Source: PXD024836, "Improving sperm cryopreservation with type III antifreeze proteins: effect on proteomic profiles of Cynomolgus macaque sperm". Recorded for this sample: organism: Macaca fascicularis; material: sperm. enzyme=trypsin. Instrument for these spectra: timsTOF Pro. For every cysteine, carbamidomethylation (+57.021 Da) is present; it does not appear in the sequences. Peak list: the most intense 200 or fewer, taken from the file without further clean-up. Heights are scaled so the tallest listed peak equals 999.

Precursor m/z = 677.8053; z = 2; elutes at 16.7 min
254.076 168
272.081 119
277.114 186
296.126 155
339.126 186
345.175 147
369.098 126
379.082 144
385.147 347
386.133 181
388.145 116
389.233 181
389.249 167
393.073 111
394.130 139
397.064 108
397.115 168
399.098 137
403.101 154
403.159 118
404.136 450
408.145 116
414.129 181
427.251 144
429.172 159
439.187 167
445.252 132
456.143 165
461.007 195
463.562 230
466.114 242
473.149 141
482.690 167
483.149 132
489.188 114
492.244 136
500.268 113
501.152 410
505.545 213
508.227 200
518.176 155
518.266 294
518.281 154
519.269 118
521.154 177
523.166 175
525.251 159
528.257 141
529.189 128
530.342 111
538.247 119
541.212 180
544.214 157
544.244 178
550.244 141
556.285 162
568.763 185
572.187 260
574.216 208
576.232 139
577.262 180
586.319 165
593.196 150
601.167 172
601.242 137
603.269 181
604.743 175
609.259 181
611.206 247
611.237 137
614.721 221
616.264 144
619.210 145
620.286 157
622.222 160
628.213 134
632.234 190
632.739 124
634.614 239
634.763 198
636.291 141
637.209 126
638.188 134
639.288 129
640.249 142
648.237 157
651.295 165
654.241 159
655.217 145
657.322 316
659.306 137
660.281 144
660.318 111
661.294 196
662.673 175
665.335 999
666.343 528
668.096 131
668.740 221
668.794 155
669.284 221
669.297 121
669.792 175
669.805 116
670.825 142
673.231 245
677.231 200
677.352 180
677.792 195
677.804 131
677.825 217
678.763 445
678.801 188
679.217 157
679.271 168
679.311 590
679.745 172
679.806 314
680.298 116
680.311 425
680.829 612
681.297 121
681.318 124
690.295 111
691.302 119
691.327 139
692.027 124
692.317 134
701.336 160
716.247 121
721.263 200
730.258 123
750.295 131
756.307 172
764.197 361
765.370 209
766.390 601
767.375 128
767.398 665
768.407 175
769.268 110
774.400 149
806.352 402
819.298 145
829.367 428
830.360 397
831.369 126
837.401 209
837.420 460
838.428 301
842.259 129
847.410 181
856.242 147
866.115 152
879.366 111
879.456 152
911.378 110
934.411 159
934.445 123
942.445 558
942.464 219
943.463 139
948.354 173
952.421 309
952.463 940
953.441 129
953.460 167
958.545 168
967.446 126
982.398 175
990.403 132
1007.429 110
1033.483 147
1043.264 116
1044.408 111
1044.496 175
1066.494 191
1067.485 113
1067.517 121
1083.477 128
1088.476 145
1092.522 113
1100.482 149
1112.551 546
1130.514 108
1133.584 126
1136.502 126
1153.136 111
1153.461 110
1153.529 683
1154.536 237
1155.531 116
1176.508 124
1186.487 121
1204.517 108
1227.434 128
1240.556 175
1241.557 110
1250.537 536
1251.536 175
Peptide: NSSNDATFEIEK - 0.99
Formula: C56H87N15O24
Mass error: -6.5 ppm
Bonds covered: 9 of 11
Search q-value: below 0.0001
Peak assignments: 272.08 [b3-NH3], 385.15 [b4-H2O], 386.13 [b4-NH3], 388.15 [internal SNDA], 389.23 [y3], 403.16 [b4], 404.14 [internal SSND], 500.27 [y4-H2O], 501.15 [b5-NH3], 518.18 [b5], 518.28 [y4], 525.25 [y9-NH3^2], 568.76 [y10-NH3^2], 572.19 [b6-NH3], 577.26 [y10^2], 665.34 [y5], 666.34 [y5 isotope], 668.79 [precursor-H2O^2], 669.28 [precursor-NH3^2], 669.30 [precursor-H2O^2 isotope], 669.79 [precursor-NH3^2 isotope], 669.81 [precursor-H2O^2 2nd isotope], 673.23 [b7-NH3], 677.80 [precursor^2], 766.39 [y6], 837.42 [y7], 838.43 [y7 isotope], 934.45 [y8-H2O], 948.35 [b9-H2O], 952.46 [y8], 953.46 [y8 isotope], 1066.49 [y9], 1136.50 [y10-NH3], 1153.53 [y10], 1154.54 [y10 isotope], 1155.53 [y10 2nd isotope], 1240.56 [y11], 1241.56 [y11 isotope]